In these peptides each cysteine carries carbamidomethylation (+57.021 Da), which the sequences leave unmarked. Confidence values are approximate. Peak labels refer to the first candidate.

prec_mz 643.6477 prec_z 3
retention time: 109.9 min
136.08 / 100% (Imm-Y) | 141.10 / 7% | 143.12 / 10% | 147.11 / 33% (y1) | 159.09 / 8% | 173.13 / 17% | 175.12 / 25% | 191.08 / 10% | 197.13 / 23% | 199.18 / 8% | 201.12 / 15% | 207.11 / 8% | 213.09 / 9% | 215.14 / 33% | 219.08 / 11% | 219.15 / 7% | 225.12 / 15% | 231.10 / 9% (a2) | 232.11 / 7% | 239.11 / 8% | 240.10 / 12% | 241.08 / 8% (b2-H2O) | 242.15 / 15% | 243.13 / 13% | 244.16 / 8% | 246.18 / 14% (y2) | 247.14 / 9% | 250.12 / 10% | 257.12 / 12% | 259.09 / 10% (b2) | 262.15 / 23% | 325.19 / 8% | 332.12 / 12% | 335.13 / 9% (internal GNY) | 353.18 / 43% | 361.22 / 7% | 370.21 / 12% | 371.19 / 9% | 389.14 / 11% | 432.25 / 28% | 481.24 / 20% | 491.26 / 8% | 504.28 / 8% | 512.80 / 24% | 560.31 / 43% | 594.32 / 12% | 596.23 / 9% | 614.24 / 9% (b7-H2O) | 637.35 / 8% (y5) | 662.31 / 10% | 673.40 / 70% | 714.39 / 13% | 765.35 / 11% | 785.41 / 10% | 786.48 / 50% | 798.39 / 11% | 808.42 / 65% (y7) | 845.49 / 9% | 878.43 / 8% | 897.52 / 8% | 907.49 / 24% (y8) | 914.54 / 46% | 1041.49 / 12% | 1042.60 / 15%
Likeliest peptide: EEATGSGINYVGNYLDVK [highly likely]
Modified residues: none
Molecular formula: C84H129N21O31
Calculated monoisotopic mass: 1927.9163 Da
Error: +2.6 ppm
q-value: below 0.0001
Residues the ladder does not order: A3-Y10, G12-N13, Y14-D16

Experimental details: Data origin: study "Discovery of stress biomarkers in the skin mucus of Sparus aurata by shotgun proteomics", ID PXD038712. Sample from Sparus aurata. Recorded for this sample: material: skin mucus; treatment: hypoxia. Digestion enzyme: trypsin. Recorded on Q Exactive.